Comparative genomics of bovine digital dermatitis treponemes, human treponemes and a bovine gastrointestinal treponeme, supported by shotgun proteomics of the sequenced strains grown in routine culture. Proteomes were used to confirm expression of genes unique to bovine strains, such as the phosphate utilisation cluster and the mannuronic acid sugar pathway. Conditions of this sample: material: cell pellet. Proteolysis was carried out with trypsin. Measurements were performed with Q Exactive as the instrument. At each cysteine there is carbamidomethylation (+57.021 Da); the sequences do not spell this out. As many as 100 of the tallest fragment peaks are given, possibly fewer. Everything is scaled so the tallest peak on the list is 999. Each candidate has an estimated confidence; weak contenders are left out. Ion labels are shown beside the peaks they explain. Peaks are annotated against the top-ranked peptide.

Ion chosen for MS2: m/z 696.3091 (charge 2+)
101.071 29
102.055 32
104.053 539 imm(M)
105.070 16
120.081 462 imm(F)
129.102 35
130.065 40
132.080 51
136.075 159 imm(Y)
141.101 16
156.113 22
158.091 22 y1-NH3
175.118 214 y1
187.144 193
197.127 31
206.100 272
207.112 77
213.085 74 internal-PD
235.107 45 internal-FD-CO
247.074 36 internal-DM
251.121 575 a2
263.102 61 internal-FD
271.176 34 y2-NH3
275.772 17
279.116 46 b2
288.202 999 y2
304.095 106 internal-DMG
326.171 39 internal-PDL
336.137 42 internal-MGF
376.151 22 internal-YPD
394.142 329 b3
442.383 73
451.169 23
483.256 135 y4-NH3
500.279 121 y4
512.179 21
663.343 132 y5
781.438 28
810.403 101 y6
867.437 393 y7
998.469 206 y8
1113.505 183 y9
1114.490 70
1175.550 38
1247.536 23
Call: MFDMGFYPDLR
Certainty: firm
Modified residues: none
Formula: C64H90N14O17S2
Mass error: -1.0 ppm
Share of listed intensity explained: 82%
Bonds covered: 8 of 10
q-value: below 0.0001